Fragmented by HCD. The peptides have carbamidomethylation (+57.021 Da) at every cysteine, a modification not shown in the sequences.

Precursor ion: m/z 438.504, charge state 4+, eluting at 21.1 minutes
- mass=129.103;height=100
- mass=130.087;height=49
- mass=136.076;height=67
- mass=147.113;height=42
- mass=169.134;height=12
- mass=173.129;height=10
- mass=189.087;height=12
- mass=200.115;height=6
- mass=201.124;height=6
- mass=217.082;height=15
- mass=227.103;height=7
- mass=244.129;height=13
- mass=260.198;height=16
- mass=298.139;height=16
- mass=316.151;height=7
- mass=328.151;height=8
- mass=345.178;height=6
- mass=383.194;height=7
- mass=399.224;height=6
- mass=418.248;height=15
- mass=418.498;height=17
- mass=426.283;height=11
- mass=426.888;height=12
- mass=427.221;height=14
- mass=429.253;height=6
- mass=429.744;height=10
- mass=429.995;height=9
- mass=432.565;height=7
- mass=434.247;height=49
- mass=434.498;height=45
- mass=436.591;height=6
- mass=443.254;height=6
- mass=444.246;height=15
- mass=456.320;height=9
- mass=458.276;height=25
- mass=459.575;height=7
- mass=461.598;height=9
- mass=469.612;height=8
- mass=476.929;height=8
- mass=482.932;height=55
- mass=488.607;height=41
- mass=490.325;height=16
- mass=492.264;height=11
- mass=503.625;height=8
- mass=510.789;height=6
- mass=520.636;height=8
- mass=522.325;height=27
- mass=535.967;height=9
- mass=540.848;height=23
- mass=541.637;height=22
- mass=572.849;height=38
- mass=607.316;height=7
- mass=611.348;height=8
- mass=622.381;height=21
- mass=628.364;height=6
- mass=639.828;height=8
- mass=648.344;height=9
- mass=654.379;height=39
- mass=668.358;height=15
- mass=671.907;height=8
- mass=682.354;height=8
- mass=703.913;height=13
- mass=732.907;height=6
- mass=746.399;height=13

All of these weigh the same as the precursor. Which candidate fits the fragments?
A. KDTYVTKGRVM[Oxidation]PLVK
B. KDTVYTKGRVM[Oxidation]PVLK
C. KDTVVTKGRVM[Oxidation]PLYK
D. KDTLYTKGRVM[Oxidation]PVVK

Candidate B.

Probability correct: 0.99
Peaks accounted for: [(129.103, "y1-H2O"), (136.076, "immonium Y"), (130.087, "y1-NH3"), (434.247, "prec-NH3++++"), (434.498, "prec-NH3++++ M+1"), (147.113, "y1"), (654.379, "y11++"), (572.849, "y10++"), (522.325, "y9++"), (458.276, "y8++"), (540.848, "y10-CH4SO++"), (541.637, "y14+++"), (622.381, "y11-CH4SO++"), (490.325, "y9-CH4SO++"), (260.198, "y2"), (298.139, "int(DTV-H2O)"), (217.082, "int(DT)"), (444.246, "b4"), (427.221, "b4-NH3"), (703.913, "y12++"), (244.129, "b2"), (746.399, "b13++"), (189.087, "int(DT-CO)"), (173.129, "int(TV-CO)"), (456.320, "y4"), (648.344, "b11++"), (328.151, "b3-NH3"), (639.828, "b11-NH3++"), (469.612, "y12+++"), (432.565, "b11+++"), (227.103, "b2-NH3"), (607.316, "b5"), (316.151, "int(DTV)"), (201.124, "int(TV)"), (436.591, "y11+++"), (345.178, "b3")]